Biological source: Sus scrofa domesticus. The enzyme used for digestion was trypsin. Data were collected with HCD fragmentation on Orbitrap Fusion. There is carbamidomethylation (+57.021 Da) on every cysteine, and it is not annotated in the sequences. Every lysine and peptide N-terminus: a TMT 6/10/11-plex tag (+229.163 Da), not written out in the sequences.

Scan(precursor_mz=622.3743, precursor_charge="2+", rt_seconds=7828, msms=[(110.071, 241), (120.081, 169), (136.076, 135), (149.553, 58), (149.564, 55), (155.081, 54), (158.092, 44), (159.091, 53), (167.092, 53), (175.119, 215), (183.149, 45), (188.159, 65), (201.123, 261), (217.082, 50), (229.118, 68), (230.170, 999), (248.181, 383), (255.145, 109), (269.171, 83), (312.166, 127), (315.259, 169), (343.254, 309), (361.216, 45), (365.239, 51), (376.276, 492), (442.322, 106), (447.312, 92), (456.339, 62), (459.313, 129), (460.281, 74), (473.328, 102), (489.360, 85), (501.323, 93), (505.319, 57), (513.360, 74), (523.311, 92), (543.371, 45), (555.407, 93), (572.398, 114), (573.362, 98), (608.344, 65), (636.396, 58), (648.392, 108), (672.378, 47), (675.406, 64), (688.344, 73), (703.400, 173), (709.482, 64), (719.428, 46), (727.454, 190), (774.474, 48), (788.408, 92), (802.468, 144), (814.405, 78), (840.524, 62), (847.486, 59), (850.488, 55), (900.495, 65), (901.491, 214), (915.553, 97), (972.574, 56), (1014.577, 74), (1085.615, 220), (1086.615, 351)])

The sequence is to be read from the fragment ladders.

For precursor m/z 622.3743 and charge 2+: neutral mass 1242.734 Da.

Reading the y ions from the C-terminus, with water plus a proton (19.018) as the start:
y1 175.119: +156.101 = R
y ion 788.408: +613.289 = a stretch that the mass alone does not identify
y ion 901.491: +113.083 = L/I
Difference between MH+ and the last y ion: 342.25 = L/I with the terminal +229.16

b ladder from the N-terminus, baseline proton = 1.007:
b1 343.254: +342.247 = L/I with the terminal +229.16
b2 456.339: +113.085 = L/I
b3 543.371: +87.032 = S
b4 703.400: +160.029 = C(+57.02)
b5 802.468: +99.068 = V
b6 915.553: +113.085 = L/I
b7 972.574: +57.021 = G
From the end of the b ladder to the whole peptide (MH+, less water): 253.16 = possibly P + R (order not shown)

The complement of y 175.119 lies 97.06 from b 972.574: P

Match: LLSCVLGPR, calculated mass 1242.732 Da. Caveat: nothing in these steps tells L from I.

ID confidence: 99%
Peak annotations:
| m/z | ion |
|---|---|
| 158.092 | y1-NH3 |
| 175.119 | y1 |
| 230.170 | intact tag |
| 255.145 | y2-NH3 |
| 312.166 | y3-NH3 |
| 315.259 | a1 |
| 343.254 | b1 |
| 456.339 | b2 |
| 543.371 | b3 |
| 675.406 | a4 |
| 703.400 | b4 |
| 774.474 | a5 |
| 788.408 | y7 |
| 802.468 | b5 |
| 901.491 | y8 |
| 915.553 | b6 |
| 972.574 | b7 |